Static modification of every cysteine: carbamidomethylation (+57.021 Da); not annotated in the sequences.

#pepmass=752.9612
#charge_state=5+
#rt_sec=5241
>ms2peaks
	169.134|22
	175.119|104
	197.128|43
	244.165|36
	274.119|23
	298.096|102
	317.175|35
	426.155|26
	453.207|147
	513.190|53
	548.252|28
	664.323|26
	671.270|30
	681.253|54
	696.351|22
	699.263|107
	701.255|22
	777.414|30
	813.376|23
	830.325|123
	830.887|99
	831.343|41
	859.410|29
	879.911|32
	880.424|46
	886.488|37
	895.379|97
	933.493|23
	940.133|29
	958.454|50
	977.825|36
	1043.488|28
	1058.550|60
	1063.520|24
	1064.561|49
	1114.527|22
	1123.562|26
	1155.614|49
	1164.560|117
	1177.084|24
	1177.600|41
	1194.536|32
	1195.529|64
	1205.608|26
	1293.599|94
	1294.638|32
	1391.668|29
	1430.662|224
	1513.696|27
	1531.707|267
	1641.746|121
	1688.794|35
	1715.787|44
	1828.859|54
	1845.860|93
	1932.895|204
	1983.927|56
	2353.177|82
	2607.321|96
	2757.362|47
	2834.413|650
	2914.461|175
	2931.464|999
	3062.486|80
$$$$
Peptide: HCQSWMPPMPRPPLISSVQTHELRPTEDYDR [99%]
PTMs: only the fixed ones
Molecular formula: C163H250N48O49S3
Bond coverage: 18 of 30
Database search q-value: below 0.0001
Residues the ladder does not order: H1-C2, P8-R11, P12-L14, V18-Q19, L23-R24, P25-D28, Y29-D30
Fragment annotation:
m/z 2931.464: y25
m/z 2834.413: y24
m/z 1531.707: y12
m/z 1430.662: y11
m/z 1932.895: y16
m/z 2914.461: y25-NH3
m/z 453.207: y3
m/z 1641.746: y13-H2O
m/z 1164.560: y9
m/z 699.263: b5
m/z 175.119: y1
m/z 298.096: b2
m/z 895.379: y7
m/z 1293.599: y10
m/z 1845.860: y15
m/z 2353.177: y20
m/z 3062.486: y26
m/z 681.253: b5-H2O
m/z 1828.859: b15
m/z 513.190: b4
m/z 958.454: b16++
m/z 1715.787: b14
m/z 977.825: y25+++
m/z 879.911: y14++
m/z 671.270: a5
m/z 1513.696: y12-H2O
m/z 426.155: b3
m/z 1177.084: y20++
m/z 274.119: SW internal

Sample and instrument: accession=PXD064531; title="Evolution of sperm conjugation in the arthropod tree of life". Proteolysis was carried out with trypsin. Mass spectrometer used: Orbitrap Fusion Lumos.